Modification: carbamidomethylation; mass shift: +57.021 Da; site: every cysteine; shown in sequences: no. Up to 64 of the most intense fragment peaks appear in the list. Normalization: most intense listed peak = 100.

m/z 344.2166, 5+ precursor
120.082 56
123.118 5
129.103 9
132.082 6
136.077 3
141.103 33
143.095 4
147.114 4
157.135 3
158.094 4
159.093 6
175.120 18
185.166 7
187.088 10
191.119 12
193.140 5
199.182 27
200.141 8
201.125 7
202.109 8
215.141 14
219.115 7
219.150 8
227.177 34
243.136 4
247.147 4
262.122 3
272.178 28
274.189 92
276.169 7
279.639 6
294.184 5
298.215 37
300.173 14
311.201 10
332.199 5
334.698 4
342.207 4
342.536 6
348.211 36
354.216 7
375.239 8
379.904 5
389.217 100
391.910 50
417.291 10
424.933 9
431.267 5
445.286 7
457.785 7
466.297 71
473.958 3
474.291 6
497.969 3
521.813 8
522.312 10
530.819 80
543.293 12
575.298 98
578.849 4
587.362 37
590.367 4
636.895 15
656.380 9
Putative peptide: IIAFVLEGKRSKVTR
P(correct): 99%
Error: +3.3 ppm; Bond coverage: 10 of 14; Residues whose order the peaks leave open: G8-R10, S11-K12
Fragment annotation:
120.082 56 imm F
123.118 5 ?
129.103 9 ?
132.082 6 ?
136.077 3 ?
141.103 33 ?
143.095 4 ?
147.114 4 ?
157.135 3 ?
158.094 4 y(1)-NH3
159.093 6 ?
175.120 18 y(1)
185.166 7 ?
187.088 10 ?
191.119 12 int AF-CO
193.140 5 ?
199.182 27 a(2)
200.141 8 ?
201.125 7 int VT
202.109 8 ?
215.141 14 int LE-CO
219.115 7 int AF
219.150 8 int FV-CO
227.177 34 b(2)
243.136 4 int LE
247.147 4 int FV
262.122 3 ?
272.178 28 ?
274.189 92 ?
276.169 7 y(2)
279.639 6 ?
294.184 5 ?
298.215 37 b(3)
300.173 14 ?
311.201 10 y(8)+++
332.199 5 int IAF
334.698 4 ?
342.207 4 int VLE
342.536 6 ?
348.211 36 ?
354.216 7 y(9)+++
375.239 8 y(3)
379.904 5 ?
389.217 100 ?
391.910 50 y(10)+++
417.291 10 a(4)
424.933 9 y(11)+++
431.267 5 int IAFV
445.286 7 b(4)
457.785 7 y(8)-NH3++
466.297 71 y(8)++
473.958 3 y(12)+++
474.291 6 ?
497.969 3 ?
521.813 8 y(9)-H2O++
522.312 10 y(9)-H2O++ 13C
530.819 80 y(9)++
543.293 12 ?
575.298 98 ?
578.849 4 y(10)-NH3++
587.362 37 y(10)++
590.367 4 y(5)
636.895 15 y(11)++
656.380 9 ?

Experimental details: The sample was prepared from Homo sapiens. The peptides result from digestion with trypsin. The peptide ions were fragmented by HCD.